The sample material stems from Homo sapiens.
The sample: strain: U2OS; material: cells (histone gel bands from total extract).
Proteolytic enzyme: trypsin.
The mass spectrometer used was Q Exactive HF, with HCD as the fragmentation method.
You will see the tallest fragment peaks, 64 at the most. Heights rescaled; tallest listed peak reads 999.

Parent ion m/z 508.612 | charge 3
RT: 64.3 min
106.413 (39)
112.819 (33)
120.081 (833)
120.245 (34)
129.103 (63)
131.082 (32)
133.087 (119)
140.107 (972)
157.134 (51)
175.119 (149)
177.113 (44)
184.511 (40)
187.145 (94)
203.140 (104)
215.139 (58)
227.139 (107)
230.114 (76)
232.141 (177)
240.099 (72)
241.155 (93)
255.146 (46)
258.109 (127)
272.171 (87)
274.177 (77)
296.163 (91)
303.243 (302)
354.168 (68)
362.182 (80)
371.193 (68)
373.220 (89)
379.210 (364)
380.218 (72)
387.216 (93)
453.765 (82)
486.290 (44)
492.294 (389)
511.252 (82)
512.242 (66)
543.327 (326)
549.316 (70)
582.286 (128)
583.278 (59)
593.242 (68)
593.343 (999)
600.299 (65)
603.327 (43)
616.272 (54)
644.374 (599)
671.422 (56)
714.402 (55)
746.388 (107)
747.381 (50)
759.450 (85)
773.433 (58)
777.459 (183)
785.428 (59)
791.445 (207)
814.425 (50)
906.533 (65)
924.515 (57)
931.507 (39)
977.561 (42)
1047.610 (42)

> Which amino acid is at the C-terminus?
That is arginine (R).

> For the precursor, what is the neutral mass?
The calculation (m/z − 1.00728) × 3 returns 1522.814 Da.

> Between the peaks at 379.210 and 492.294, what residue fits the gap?
The gap amounts to 113.084; the matching residue is leucine or isoleucine (L/I) at residue mass 113.084.

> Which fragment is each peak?
175.119 is y1 +R; 232.141 is y2 +G; 379.210 is y3 +F; 492.294 is y4 +L; 593.343 is y5 +T; 777.459 is y6 +K(+56.03); 258.109 is b2 +QE; 371.193 is b3 +I; 600.299 is b6 +SAA; 362.182 is y3-17; 759.450 is y6-18; 453.765 is y7-18^2; 977.561 is y8-18; 240.099 is b2-18; 354.168 is b3-17; 511.252 is b5-18; 582.286 is b6-18; 583.278 is b6-17; 230.114 is a2; 187.145 is int TL-28; 215.139 is int TL; 120.081 is imm(F)

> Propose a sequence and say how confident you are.
  QEISAAFK(+56.03)TLFGR - 90%

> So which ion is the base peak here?
m/z 593.343 represents y5, namely the last 5 residues (TLFGR), charge 1+.

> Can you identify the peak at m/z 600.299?
m/z 600.299 is identified as b6, representing the first 6 residues (QEISAA), charge 1+.

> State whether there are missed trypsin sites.
None present.